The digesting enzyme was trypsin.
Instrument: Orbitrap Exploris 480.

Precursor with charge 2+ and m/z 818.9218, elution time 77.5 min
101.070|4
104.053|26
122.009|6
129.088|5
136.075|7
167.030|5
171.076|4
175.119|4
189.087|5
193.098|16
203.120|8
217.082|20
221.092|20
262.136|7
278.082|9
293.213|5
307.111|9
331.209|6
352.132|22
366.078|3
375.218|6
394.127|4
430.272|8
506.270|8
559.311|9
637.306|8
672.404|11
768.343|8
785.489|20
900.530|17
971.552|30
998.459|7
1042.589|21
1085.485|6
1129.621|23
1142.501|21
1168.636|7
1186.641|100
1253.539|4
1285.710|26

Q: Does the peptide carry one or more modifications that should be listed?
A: No modification to report.

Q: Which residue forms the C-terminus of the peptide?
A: Arginine, written R.

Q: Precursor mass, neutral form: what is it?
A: 1635.829 Da, calculated as (m/z − 1.00728) × 2.

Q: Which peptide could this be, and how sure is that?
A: GYMVGSAADLLEVGVR
Confidence: 0.99

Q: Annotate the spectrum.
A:
1186.641 y12
971.552 y9
1285.710 y13
104.053 imm. M
1129.621 y11
352.132 b3
1042.589 y10
785.489 y7
221.092 b2
193.098 a2
672.404 y6
430.272 y4
136.075 imm. Y
1168.636 y12-H2O
331.209 y3
175.119 y1

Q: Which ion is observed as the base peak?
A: m/z 1186.641 represents y12, namely the last 12 residues (GSAADLLEVGVR), charge 1+.